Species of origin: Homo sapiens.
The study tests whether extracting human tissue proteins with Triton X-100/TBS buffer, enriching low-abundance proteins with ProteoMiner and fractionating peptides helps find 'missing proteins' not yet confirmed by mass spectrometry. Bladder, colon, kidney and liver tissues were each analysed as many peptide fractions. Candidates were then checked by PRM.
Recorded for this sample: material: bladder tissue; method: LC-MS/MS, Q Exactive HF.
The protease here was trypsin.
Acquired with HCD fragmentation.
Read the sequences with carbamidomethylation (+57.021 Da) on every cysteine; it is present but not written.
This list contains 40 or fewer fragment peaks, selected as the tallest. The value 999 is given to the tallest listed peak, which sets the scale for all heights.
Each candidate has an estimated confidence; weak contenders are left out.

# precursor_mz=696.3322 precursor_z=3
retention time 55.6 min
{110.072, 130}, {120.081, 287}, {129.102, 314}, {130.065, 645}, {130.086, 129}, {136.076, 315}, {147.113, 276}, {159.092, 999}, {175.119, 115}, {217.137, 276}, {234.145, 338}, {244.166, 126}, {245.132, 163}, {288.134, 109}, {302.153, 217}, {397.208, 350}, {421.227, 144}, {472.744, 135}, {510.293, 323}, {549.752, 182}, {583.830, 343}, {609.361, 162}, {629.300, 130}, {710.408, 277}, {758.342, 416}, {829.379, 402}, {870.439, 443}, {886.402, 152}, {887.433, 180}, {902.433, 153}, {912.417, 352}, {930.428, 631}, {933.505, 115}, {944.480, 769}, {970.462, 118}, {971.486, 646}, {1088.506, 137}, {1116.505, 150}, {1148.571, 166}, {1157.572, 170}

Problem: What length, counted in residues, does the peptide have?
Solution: The peptide has 18 residues.

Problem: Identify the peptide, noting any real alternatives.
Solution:
- ATNRGEEATWTCTVLYSK (very strong, 99%)

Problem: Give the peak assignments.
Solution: imm(W) (159.092) | y8 (971.486) | b9 (930.428) | y7 (870.439) | b7 (758.342) | b8 (829.379) | b9-H2O (912.417) | y3 (397.208) | y2 (234.145) | y4 (510.293) | imm(Y) (136.076) | y1-H2O (129.102) | y6 (710.408) | y1 (147.113) | b10-H2O++ (549.752) | y9 (1157.572) | y5 (609.361) | a9 (902.433) | b10 (1116.505) | a10 (1088.506) | b6 (629.300) | y1-NH3 (130.086) | TW internal (288.134)

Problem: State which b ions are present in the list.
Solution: b6, b7, b8, b9 and b10.

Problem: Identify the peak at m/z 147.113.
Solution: You are looking at y1 at m/z 147.113, which corresponds to the last residue (K), charge 1+.